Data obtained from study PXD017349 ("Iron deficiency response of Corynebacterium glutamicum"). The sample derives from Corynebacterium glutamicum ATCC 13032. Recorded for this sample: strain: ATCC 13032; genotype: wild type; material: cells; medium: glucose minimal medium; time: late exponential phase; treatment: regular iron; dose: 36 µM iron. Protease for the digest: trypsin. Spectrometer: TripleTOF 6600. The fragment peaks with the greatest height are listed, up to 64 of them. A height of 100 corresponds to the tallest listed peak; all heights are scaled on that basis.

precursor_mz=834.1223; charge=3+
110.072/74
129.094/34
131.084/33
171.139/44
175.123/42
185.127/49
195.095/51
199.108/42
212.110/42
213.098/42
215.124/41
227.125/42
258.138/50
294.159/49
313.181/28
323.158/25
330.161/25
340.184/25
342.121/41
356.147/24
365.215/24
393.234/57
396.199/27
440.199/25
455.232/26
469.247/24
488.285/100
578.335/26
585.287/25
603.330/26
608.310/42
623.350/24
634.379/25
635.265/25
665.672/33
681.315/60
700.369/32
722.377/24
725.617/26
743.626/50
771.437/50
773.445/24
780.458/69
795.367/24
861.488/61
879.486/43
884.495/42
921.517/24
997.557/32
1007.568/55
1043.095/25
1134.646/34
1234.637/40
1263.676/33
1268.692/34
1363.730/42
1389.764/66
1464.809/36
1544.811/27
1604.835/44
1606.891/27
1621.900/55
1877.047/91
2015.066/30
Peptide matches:
* SAVGTAHGVVPEEIRILAPDEIAR, 0.90
Molecular formula: C109H182N32O35
Calculated mass: 2499.3445 Da
Precursor error: +0.2 ppm
Intensity explained: 30%
Organism: Corynebacterium glutamicum
Order taken from the database: S1-T5, G8-V10, P11-E13, I14-R15, L17-A18, P19-D20, E21-A23
Explained peaks:
110.072  imm. H
131.084  a2+
175.123  y1+
294.159  int. HGV
356.147  int. PEE
469.247  b6-H2O+
488.285  y4+
700.369  y6+
879.486  b10+
884.495  y8+
997.557  y9+
1007.568  y18++
1043.095  y19++
1234.637  b13+
1621.900  y14+
1877.047  y17+